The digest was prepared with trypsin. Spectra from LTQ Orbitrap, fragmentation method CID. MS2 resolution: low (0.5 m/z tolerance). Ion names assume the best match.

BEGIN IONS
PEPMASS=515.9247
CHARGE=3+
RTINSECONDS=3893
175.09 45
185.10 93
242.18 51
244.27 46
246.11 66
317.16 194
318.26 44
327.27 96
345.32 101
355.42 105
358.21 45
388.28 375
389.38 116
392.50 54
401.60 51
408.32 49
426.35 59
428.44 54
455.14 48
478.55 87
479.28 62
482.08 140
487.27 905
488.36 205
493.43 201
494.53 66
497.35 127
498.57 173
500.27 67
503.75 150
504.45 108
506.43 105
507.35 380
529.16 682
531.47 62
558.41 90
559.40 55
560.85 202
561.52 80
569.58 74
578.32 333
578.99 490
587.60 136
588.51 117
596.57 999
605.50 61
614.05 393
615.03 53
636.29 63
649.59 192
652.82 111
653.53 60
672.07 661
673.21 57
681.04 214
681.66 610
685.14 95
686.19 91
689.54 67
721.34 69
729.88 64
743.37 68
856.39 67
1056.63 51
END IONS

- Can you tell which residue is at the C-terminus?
  Lysine, symbol K.

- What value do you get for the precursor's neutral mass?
  With 1.00728 as the proton mass, (m/z − 1.00728) × 3 = 1544.752 Da.

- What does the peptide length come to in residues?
  The peptide has 15 residues.

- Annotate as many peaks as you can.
  y5 529.16
y7 2+ 358.21
y9 2+ 487.27
y10 2+ 560.85
y11 2+ 596.57
y12 2+ 652.82
y13 2+ 681.66
y14 2+ 729.88
b2 185.10
b3 242.18
b4 355.42
b5 426.35
b13 2+ 672.07
b5-H2O 408.32
b10-H2O 2+ 500.27
a4 327.27

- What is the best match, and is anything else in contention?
  SPGIAFEESVHTSGK
Assignment confidence: confident

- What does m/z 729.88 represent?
  The signal at m/z 729.88 corresponds to y14 2+, namely the last 14 residues (PGIAFEESVHTSGK), charge 2+.

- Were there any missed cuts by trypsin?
  No, none.

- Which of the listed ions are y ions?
  y5, y7, y9, y10, y11, y12, y13 and y14.

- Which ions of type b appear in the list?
  b2, b3, b4, b5 and b13.